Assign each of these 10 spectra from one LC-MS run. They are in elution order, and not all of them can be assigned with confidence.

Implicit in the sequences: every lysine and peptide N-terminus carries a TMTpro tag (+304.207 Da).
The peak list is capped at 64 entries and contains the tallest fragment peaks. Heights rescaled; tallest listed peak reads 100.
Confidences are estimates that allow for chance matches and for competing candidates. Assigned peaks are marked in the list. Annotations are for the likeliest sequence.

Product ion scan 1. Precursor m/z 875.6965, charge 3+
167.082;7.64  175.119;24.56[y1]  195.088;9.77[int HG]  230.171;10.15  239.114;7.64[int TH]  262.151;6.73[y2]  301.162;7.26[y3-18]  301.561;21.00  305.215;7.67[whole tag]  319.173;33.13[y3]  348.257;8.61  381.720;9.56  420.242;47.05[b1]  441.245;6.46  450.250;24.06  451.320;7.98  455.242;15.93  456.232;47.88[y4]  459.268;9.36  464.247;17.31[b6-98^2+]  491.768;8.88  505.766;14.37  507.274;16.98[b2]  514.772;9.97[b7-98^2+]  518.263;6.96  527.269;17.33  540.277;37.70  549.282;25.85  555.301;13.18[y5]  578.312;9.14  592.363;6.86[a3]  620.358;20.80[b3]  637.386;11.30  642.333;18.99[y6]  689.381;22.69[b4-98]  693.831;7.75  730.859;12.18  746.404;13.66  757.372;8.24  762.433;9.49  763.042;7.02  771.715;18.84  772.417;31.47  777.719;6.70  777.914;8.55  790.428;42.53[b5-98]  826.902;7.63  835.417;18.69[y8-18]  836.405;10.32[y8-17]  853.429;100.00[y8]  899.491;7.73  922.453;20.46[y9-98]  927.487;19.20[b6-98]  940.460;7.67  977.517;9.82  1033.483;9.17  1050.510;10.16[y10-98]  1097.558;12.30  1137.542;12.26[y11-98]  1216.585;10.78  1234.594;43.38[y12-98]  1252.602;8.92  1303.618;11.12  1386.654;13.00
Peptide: DSLS[+79.9663]THTS[+79.9663]PSQS[+79.9663]PNSVHGSR
Confidence: uncertain
Alternatives: DSLST[+79.9663]HTS[+79.9663]PSQS[+79.9663]PNSVHGSR - outside chance
The peaks do not settle the modification site.
Observed mass: 2624.068 Da

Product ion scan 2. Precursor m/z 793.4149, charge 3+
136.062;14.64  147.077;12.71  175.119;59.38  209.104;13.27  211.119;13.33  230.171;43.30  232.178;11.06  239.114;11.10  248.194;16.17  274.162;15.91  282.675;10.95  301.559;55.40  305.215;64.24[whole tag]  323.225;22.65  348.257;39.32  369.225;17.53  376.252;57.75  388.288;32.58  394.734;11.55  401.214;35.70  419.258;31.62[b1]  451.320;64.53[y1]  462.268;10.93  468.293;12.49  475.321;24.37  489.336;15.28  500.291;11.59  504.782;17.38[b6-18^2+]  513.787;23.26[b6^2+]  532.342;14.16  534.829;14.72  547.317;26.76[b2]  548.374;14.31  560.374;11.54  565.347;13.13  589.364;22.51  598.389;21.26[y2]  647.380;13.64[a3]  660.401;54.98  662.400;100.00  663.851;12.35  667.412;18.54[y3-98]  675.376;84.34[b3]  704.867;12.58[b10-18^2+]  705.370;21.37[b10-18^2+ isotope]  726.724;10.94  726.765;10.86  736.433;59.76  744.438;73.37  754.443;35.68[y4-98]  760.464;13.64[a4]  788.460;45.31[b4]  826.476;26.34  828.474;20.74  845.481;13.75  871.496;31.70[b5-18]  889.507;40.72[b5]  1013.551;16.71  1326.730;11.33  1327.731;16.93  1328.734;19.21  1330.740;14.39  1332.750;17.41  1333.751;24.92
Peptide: NQQITHANNTVSS[+79.9663]FK picked at isotope +1
Confidence: probable
Alternatives: NQQITHANNTVS[+79.9663]SFK picked at isotope +1 - outside chance
The peaks do not settle the modification site.
Cleavages seen: 8 of 14 | Observed mass: 2377.223 Da (M+1 peak)

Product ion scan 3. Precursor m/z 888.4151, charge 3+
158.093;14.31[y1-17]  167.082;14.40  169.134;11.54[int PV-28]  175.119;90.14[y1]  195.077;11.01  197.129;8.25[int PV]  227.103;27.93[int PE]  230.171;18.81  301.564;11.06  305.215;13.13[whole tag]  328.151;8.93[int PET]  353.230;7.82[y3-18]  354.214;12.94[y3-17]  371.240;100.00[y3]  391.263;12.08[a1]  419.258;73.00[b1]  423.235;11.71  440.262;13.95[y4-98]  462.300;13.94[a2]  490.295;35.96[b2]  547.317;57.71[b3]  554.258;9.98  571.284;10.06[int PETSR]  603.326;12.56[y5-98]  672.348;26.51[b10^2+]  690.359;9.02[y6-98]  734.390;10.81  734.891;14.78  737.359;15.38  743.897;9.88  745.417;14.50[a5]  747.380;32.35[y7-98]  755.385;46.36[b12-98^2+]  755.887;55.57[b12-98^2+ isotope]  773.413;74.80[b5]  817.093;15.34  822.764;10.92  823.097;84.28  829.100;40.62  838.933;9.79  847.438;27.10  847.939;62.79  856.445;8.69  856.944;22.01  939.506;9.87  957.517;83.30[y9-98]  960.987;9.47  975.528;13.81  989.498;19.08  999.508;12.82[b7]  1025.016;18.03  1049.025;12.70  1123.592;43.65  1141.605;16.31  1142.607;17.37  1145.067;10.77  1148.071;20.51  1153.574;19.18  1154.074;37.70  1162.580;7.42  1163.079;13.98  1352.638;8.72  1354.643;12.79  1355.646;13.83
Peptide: NAGPEPETSRPS[+79.9663]PLGSYS[+79.9663]PVR picked at isotope +1
Confidence: favoured
Alternatives: NAGPEPETS[+79.9663]RPSPLGSYS[+79.9663]PVR picked at isotope +1 - outside chance; NAGPEPET[+79.9663]SRPSPLGSYS[+79.9663]PVR picked at isotope +1 - outside chance
The peaks do not settle the modification site.
Observed mass: 2662.223 Da (M+1 peak)

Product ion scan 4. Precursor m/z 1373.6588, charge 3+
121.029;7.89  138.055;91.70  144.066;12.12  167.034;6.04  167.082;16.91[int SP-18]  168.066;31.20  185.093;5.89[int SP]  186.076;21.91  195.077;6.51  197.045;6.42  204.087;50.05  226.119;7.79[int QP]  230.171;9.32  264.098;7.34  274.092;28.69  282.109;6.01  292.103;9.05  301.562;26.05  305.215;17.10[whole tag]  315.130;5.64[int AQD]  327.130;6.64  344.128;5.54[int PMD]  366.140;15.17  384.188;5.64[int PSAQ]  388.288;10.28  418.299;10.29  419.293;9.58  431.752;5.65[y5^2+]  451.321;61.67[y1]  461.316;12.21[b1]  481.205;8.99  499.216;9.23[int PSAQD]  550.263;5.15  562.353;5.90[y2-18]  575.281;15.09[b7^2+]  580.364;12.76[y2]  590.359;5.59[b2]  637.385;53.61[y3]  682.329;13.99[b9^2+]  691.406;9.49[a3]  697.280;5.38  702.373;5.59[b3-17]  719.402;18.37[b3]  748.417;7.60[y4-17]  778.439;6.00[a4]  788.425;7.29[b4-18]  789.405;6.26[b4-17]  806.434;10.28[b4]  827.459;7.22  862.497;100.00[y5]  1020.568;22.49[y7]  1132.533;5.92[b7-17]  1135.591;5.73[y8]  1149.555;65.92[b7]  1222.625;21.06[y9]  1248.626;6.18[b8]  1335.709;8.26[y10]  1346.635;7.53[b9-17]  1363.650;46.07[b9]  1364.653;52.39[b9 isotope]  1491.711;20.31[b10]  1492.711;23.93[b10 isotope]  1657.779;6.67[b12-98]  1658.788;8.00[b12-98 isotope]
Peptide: REESPMDVDQPS[+79.9663]PSAQDTQSIVISDGTPQGEK picked at isotope +2
Confidence: uncertain
Alternatives: REESPMDVDQPSPSAQDTQS[+79.9663]IVISDGTPQGEK picked at isotope +2 - outside chance; REESPMDVDQPSPSAQDT[+79.9663]QSIVISDGTPQGEK picked at isotope +2 - outside chance; REESPMDVDQPSPS[+79.9663]AQDTQSIVISDGTPQGEK picked at isotope +2 - outside chance
The peaks do not settle the modification site.
Observed mass: 4117.955 Da (M+2 peak)

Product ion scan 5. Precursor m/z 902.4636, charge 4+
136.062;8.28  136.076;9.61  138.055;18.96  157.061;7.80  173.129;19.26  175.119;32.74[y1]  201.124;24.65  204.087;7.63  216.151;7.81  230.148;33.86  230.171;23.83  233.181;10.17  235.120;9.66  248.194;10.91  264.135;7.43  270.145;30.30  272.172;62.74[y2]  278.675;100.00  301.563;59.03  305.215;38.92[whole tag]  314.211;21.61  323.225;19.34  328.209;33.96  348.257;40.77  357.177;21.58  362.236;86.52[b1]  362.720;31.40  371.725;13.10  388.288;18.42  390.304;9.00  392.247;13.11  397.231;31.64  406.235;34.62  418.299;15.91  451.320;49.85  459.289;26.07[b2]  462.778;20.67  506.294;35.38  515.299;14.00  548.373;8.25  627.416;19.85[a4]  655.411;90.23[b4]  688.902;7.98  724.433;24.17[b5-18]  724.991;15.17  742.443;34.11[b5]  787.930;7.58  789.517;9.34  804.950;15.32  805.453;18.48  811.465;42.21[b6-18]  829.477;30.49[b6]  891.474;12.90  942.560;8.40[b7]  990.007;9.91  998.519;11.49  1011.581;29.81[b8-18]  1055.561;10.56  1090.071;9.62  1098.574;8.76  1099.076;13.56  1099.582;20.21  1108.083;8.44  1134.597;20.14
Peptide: GPPVSSLSLASLNTGDSESVHS[+79.9663]GKRT[+79.9663]PR picked at isotope +2
Confidence: outside chance
Alternatives: GPPVSSLSLASLNTGDSES[+79.9663]VHSGKRT[+79.9663]PR picked at isotope +2 - outside chance; GPPVSSLSLASLNTGDS[+79.9663]ESVHSGKRT[+79.9663]PR picked at isotope +2 - outside chance; GPPVSSLSLAS[+79.9663]LNTGDSESVHSGKRT[+79.9663]PR picked at isotope +2 - outside chance
The peaks do not settle the modification site.
Observed mass: 3605.825 Da (M+2 peak)

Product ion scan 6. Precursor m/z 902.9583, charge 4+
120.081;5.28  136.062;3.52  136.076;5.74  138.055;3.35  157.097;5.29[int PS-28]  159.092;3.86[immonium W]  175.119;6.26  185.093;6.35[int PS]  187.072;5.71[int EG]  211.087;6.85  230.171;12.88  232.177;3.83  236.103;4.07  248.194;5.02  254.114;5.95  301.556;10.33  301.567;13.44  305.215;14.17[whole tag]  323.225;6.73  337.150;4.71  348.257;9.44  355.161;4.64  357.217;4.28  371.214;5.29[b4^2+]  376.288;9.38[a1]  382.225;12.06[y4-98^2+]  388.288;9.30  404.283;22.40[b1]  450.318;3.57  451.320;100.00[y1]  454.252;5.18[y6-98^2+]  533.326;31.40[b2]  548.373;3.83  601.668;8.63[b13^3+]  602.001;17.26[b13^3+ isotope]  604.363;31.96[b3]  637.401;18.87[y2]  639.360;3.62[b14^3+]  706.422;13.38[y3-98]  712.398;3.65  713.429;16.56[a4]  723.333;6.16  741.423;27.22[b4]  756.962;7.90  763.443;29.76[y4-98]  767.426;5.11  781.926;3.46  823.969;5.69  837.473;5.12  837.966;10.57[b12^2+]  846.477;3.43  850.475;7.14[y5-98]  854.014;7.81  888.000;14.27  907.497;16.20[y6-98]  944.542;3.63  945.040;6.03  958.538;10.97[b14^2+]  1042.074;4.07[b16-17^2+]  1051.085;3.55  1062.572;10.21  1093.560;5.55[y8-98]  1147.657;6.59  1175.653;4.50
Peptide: VEAHPENNRPIIQIPSSTEGEGSGS[+79.9663]WK picked at isotope +1
Confidence: probable
Alternatives: n/a
Cleavages seen: 9 of 26 | Observed mass: 3607.804 Da (M+1 peak)

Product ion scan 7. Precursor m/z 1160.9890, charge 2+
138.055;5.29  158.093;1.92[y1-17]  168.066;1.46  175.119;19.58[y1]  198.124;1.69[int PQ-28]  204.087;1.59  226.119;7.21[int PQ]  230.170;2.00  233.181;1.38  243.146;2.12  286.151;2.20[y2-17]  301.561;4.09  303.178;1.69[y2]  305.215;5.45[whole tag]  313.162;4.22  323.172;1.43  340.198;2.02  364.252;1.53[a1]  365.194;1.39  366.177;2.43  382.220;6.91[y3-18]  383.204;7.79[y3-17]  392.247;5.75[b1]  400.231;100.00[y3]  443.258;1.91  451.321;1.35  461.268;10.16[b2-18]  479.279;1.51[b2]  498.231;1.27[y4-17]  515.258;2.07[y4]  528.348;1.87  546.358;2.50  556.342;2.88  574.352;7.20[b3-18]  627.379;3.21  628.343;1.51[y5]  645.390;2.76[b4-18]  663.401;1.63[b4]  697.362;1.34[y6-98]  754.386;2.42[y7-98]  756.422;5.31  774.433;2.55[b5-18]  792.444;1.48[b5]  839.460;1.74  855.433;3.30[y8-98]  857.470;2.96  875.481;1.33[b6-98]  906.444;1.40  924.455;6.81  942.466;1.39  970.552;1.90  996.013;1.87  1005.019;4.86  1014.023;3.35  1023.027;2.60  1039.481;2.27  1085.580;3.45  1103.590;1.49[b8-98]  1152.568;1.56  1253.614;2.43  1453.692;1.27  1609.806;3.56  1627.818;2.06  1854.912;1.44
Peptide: SSLAET[+79.9663]LDS[+79.9663]TGS[+79.9663]LDPQR
Confidence: probable
Alternatives: n/a
Cleavages seen: 9 of 16 | Observed mass: 2319.963 Da

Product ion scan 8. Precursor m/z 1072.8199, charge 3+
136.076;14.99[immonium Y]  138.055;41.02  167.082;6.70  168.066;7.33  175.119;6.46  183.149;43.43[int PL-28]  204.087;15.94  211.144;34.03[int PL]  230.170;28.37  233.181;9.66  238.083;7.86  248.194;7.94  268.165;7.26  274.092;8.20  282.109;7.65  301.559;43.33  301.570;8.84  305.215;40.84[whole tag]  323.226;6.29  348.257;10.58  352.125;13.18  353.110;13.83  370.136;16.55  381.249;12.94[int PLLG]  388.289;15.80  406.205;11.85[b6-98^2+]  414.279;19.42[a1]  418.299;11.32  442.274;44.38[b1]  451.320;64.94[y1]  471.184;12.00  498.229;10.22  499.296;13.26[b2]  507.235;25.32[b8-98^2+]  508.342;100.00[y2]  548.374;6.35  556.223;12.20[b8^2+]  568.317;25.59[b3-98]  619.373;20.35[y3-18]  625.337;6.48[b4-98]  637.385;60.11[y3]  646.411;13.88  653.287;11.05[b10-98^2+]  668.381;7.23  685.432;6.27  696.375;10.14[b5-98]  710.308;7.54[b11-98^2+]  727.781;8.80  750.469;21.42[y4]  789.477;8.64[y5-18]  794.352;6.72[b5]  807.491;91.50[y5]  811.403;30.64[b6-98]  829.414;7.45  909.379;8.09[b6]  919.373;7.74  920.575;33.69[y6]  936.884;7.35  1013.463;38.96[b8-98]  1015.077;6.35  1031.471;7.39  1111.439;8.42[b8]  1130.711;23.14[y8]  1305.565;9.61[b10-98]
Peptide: HGS[+79.9663]GADSDYENTQS[+79.9663]GDPLLGLEGK picked at isotope +1
Confidence: uncertain
Alternatives: HGS[+79.9663]GADSDYENT[+79.9663]QSGDPLLGLEGK picked at isotope +1 - uncertain
The peaks do not settle the modification site.
Observed mass: 3215.438 Da (M+1 peak)

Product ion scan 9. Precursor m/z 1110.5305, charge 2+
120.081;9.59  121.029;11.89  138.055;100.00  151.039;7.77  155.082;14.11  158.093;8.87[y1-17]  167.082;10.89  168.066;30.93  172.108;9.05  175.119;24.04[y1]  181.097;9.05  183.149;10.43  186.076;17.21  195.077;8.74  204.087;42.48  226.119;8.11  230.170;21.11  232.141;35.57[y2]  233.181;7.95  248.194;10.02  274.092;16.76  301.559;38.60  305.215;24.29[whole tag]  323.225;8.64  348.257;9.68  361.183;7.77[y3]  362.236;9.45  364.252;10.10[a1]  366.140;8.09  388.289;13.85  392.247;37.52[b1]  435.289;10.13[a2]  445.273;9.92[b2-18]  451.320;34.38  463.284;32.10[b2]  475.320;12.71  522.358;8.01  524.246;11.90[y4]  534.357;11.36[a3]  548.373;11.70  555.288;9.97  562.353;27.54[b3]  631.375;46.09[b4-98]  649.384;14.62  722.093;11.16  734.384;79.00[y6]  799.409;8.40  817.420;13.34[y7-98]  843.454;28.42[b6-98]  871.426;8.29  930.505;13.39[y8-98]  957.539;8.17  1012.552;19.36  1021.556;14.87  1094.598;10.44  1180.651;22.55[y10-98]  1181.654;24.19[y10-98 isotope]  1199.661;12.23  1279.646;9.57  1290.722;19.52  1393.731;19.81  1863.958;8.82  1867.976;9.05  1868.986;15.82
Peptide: SAVS[+79.9663]PDLHIT[+79.9663]PIYEGR picked at isotope +1
Confidence: secure
Alternatives: n/a
Cleavages seen: 8 of 15 | Observed mass: 2219.046 Da (M+1 peak)

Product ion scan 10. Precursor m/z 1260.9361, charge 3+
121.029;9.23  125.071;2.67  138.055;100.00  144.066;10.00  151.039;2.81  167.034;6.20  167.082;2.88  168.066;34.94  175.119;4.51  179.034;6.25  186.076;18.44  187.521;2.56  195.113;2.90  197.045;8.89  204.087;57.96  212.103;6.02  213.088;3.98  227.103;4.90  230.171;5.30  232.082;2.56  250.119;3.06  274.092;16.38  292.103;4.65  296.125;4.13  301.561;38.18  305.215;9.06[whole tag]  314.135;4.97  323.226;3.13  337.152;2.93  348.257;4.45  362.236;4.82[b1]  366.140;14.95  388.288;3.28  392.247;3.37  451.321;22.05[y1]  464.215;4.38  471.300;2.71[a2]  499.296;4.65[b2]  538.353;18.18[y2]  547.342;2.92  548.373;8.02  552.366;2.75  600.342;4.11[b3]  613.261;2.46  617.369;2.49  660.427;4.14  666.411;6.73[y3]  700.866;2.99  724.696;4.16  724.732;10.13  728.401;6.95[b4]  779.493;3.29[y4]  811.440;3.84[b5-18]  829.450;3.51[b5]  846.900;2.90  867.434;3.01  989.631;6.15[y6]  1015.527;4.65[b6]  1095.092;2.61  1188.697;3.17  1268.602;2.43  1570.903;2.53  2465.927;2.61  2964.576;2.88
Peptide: GHTQTWPDTSS[+79.9663]PEVMQTQVES[+79.9663]PLLQSK picked at isotope +1
Confidence: uncertain
Alternatives: GHTQTWPDTSSPEVMQT[+79.9663]QVES[+79.9663]PLLQSK picked at isotope +1 - outside chance; GHTQTWPDTS[+79.9663]SPEVMQTQVES[+79.9663]PLLQSK picked at isotope +1 - outside chance; GHTQTWPDT[+79.9663]SSPEVMQTQVES[+79.9663]PLLQSK picked at isotope +1 - outside chance
The peaks do not settle the modification site.
Observed mass: 3779.786 Da (M+1 peak)

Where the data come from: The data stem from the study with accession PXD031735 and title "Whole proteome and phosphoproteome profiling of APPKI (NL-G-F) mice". The material is from Mus musculus. Sample conditions: material: brain. Protease used: trypsin. Measured on Q Exactive HF (HCD).